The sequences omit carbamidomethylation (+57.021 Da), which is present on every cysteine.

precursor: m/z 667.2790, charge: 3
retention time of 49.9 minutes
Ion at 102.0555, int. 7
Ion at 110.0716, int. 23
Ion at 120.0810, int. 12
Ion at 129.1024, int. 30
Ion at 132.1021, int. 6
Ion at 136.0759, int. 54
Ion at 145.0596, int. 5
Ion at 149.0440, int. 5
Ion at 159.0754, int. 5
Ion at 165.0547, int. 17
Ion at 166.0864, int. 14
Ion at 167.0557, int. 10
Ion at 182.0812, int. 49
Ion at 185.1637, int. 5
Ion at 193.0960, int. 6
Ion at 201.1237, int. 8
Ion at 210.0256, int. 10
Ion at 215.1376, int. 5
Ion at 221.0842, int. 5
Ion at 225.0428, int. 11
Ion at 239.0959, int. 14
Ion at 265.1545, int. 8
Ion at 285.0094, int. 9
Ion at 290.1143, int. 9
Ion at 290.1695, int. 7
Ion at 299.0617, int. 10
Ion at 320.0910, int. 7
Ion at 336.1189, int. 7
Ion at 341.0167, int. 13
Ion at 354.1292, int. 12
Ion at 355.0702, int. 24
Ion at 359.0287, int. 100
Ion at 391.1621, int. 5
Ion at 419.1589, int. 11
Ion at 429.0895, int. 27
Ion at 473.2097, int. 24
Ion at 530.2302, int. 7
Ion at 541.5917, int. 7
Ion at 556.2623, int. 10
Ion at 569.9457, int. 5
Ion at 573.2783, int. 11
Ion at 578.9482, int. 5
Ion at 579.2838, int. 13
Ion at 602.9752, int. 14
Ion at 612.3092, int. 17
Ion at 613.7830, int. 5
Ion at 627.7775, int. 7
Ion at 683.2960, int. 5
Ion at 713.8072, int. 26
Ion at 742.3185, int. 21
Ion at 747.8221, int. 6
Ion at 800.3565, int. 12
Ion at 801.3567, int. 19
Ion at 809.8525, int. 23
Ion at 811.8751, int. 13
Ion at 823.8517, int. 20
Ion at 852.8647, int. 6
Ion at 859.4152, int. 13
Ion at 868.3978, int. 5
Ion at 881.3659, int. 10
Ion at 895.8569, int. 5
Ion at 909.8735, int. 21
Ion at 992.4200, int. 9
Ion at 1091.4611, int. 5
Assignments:
182.08 y1+ +Y
354.13 y3+ +N[Deamidated]G
473.21 b5+
530.23 b6+ +G
627.78 b13++
713.81 b15++ +GD
742.32 b16++ +G
823.85 b17++ +Y
881.37 b18++ +N[Deamidated]
909.87 b19++ +G
336.12 y3-H2O+
120.08 Imm-F
136.08 Imm-Y
Top candidate: RGGSDGYGSGRGFGDGYN[Deamidated]GY
Probability correct: 90%
Modified residues: deamidation on N18
Bonds covered: 8 of 19
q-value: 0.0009
Species: Homo sapiens

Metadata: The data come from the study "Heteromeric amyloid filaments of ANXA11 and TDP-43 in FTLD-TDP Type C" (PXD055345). The sample derives from Homo sapiens. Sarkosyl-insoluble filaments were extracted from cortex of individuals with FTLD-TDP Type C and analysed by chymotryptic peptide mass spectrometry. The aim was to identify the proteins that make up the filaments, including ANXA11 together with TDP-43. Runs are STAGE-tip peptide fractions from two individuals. Sample conditions: material: prefrontal cortex, sarkosyl-insoluble filament extract; clinical group: FTLD-TDP type C; extract: sarkosyl-insoluble, chymotrypsin digest; fraction: 1. Proteins were proteolysed with chymotrypsin. Acquired on Q Exactive Plus with HCD.